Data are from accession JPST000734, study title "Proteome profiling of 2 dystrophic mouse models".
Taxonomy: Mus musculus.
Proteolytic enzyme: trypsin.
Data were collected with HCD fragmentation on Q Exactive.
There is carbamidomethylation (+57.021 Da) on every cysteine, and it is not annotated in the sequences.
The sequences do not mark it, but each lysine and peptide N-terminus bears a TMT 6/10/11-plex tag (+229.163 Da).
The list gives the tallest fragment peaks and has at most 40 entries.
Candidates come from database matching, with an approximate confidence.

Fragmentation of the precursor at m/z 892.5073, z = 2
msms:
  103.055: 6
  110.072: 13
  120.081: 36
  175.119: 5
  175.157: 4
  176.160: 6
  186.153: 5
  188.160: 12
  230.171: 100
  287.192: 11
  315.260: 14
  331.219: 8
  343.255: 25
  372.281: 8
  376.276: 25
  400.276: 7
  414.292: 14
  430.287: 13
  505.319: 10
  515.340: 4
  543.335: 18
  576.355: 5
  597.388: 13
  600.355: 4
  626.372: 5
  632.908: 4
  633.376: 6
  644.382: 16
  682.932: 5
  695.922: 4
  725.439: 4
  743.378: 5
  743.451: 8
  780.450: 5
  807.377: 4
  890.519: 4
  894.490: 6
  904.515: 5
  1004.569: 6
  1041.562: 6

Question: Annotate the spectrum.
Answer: imm(F) = 120.081, intact tag = 230.171, a1 = 315.260, b1 = 343.255, y1 = 376.276, b2 = 414.292, y2 = 505.319, a3 = 515.340, b3 = 543.335, b4-H2O = 626.372, y3 = 633.376, b4 = 644.382, b5-H2O = 725.439, b5 = 743.451, y4 = 780.450, b6 = 890.519, y5 = 894.490, b7 = 1004.569, y6 = 1041.562

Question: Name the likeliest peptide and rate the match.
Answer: LAETVFNFQEK
Conf.: 99%

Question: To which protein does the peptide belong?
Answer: Cytoplasmic dynein 1 heavy chain 1 (Dync1h1, Q9JHU4), residues 834 to 844.

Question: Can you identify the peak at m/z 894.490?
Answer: The peak at m/z 894.490 is the ion y5, which here means the last 5 residues (NFQEK), charge 1+.

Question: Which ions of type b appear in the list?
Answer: b1, b2, b3, b4, b5, b6 and b7.